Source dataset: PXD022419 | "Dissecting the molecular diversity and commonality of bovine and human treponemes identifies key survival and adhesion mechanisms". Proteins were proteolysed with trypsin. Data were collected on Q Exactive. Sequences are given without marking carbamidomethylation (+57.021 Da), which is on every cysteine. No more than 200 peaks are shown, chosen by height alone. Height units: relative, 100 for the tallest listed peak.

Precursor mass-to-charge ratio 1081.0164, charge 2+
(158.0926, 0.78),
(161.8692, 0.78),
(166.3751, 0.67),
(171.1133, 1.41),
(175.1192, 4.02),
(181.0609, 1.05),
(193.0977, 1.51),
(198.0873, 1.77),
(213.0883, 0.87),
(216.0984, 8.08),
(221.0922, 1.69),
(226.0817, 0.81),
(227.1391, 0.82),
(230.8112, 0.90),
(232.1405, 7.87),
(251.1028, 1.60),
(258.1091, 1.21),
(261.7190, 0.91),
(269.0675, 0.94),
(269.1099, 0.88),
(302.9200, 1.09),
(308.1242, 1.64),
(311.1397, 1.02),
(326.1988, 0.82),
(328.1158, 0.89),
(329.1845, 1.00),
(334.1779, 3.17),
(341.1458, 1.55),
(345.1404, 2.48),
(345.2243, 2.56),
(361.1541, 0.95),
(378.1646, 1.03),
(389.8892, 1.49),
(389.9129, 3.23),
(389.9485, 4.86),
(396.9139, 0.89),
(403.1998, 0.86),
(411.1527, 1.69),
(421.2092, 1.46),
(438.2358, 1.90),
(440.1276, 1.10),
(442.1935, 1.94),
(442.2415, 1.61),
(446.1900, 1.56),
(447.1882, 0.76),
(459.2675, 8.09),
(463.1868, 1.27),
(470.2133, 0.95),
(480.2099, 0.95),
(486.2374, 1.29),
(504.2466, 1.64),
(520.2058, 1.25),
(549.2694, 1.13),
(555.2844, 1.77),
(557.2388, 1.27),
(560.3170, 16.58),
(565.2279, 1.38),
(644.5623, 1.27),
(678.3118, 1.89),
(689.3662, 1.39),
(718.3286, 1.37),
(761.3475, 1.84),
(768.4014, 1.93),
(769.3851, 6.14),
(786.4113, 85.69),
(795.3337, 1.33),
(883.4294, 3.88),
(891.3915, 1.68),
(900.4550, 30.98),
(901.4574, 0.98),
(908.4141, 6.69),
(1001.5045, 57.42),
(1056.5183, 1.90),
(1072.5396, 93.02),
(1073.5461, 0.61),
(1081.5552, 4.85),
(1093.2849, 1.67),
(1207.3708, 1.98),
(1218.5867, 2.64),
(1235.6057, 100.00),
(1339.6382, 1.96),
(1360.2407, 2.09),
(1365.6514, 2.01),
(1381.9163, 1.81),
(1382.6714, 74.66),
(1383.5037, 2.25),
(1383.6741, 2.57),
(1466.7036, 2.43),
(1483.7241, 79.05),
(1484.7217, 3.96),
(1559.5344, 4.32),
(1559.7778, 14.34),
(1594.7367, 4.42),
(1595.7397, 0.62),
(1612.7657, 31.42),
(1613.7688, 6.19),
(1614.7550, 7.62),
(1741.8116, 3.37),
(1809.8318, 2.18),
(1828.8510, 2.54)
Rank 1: LGYSQETFYATNPETNIGR
Certainty: 99%
Modified residues: none
Formula: C95H141N25O33
Matched intensity: 87%
Backbone bonds with an ion: 17 of 18
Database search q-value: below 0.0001
Protein match: PSP1 C-terminal domain-containing protein (FUT82_15760, A0AAE6M7Z2)
Position in protein: 44-62
Order not fixed by the main ion series: L1-G2
Fragment annotation: 158.0926 y1-NH3, 171.1133 b2, 175.1192 y1, 193.0977 internal GY-CO, 198.0873 internal SQ-H2O, 216.0984 internal SQ, 221.0922 internal GY, 232.1405 y2, 251.1028 internal YS, 258.1091 internal QE, 308.1242 internal GYS, 311.1397 internal FY, 329.1845 internal TNI, 334.1779 b3, 341.1458 internal NPE, 345.1404 internal SQE, 345.2243 y3, 378.1646 internal ETF, 403.1998 b4-H2O, 421.2092 b4, 442.1935 internal TNPE, 442.2415 y4-NH3, 446.1900 internal SQET, 459.2675 y4, 549.2694 b5, 560.3170 y5, 678.3118 b6, 689.3662 y6, 761.3475 b7-H2O, 768.4014 y7-H2O, 769.3851 y7-NH3, 786.4113 y7, 883.4294 y8-NH3, 900.4550 y8, 901.4574 y8 M+1, 908.4141 b8-H2O, 1001.5045 y9, 1072.5396 y10, 1073.5461 y10 M+1, 1218.5867 y11-NH3, 1235.6057 y11, 1365.6514 y12-NH3, 1382.6714 y12, 1383.6741 y12 M+1, 1466.7036 y13-NH3, 1483.7241 y13, 1484.7217 y13 M+1, 1612.7657 y14, 1613.7688 y14 M+1, 1809.8318 y16-H2O